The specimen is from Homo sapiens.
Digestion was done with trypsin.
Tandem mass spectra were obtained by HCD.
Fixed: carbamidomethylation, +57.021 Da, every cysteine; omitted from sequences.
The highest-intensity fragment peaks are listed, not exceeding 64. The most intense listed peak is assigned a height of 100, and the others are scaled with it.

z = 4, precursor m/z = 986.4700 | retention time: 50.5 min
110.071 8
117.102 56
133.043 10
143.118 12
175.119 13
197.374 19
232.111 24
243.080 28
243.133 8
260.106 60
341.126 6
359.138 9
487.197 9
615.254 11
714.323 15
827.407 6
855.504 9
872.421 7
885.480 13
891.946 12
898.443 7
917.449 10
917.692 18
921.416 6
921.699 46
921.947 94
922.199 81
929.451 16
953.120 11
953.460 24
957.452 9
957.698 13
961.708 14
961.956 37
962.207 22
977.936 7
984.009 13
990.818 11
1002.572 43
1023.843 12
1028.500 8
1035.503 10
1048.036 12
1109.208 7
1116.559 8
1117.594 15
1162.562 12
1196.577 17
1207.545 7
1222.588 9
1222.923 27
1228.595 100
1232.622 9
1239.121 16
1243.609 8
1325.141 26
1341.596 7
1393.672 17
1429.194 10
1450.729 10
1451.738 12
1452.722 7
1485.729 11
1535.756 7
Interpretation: VCPTCQQVLAHGDASSHQALHAARDDDFPSLQAIAR (99%)
Formula: C165H260N54O55S2 | Error: -3.6 ppm | Explained intensity: 71% | Residues whose order the peaks leave open: P3-T4, G12-D13, A14-S16, A19-L20, H21-D25, P29-A35
Annotated peaks: immonium H = 110.07, immonium C(cam) = 133.04, y1 = 175.12, a2 = 232.11, b2 = 260.11, internal CPT-H2O = 341.13, internal CPT = 359.14, internal PTCQ = 487.20, internal PTCQQ = 615.25, internal PTCQQV = 714.32, y8 = 855.50, y16++ = 891.95, y34++++ = 921.70, y34++++ iso1 = 921.95, y34++++ iso2 = 922.20, y26+++ = 929.45, y27+++ = 953.12, y27+++ iso1 = 953.46, y35++++ = 961.71, y35++++ iso1 = 961.96, y35++++ iso2 = 962.21, y18++ = 984.01, y28+++ = 990.82, y9 = 1002.57, y29+++ = 1023.84, y19++ = 1048.04, y31+++ = 1109.21, y20++ = 1116.56, y10 = 1117.59, y32+++ = 1162.56, y34+++ = 1228.60, y11 = 1232.62, y23++ = 1239.12, y25++ = 1325.14, y26++ = 1393.67, y27++ = 1429.19, y28++ = 1485.73